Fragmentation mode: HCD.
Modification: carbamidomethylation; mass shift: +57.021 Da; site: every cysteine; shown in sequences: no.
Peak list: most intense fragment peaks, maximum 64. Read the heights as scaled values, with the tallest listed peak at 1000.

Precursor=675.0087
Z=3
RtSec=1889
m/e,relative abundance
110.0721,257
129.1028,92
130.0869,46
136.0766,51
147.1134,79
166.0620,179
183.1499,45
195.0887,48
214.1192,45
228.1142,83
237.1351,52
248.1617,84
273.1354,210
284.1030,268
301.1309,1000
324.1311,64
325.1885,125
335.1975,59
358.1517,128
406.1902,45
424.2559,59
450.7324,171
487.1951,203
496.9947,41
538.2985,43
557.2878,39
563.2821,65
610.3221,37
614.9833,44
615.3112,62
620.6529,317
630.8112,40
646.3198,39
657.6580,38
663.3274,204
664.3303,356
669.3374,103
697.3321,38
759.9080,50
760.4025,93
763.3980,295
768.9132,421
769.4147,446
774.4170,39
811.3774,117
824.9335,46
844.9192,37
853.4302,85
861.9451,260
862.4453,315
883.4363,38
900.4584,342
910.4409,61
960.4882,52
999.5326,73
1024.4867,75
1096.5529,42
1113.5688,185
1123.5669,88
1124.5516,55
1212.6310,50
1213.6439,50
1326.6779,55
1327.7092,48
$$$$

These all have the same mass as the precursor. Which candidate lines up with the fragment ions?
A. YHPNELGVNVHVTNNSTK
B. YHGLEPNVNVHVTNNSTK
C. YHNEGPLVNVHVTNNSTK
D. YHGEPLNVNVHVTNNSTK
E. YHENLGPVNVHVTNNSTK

Result: D, YHGEPLNVNVHVTNNSTK. Count the b and y ions that match: 21 for A, 24 for B, 21 for C, 26 for D and 21 for E.

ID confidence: very strong
Assignments: [(147.1134, "y1"), (248.1617, "y2"), (335.1975, "y3"), (563.2821, "y5"), (664.3303, "y6"), (763.3980, "y7"), (900.4584, "y8"), (450.7324, "y8 2+"), (999.5326, "y9"), (1113.5688, "y10"), (557.2878, "y10 2+"), (1212.6310, "y11"), (1326.6779, "y12"), (768.9132, "y14 2+"), (861.9451, "y16 2+"), (620.6529, "y17 3+"), (301.1309, "b2"), (358.1517, "b3"), (487.1951, "b4"), (697.3321, "b6"), (811.3774, "b7"), (406.1902, "b7 2+"), (910.4409, "b8"), (1024.4867, "b9"), (1123.5669, "b10"), (630.8112, "b11 2+"), (844.9192, "b15 2+"), (129.1028, "y1-H2O"), (130.0869, "y1-NH3"), (646.3198, "y6-H2O"), (883.4363, "y8-NH3"), (1096.5529, "y10-NH3"), (759.9080, "y14-H2O 2+"), (760.4025, "y14-NH3 2+"), (853.4302, "y16-NH3 2+"), (273.1354, "a2"), (669.3374, "precursor-NH3 3+"), (195.0887, "HG internal"), (214.1192, "NV internal"), (237.1351, "VH internal"), (324.1311, "HGE internal"), (325.1885, "PLN internal"), (424.2559, "PLNV internal"), (538.2985, "PLNVN internal"), (110.0721, "imm. H"), (136.0766, "imm. Y"), (769.4147, "y14 2+ 13C"), (862.4453, "y16 2+ 13C"), (1213.6439, "y11 13C")]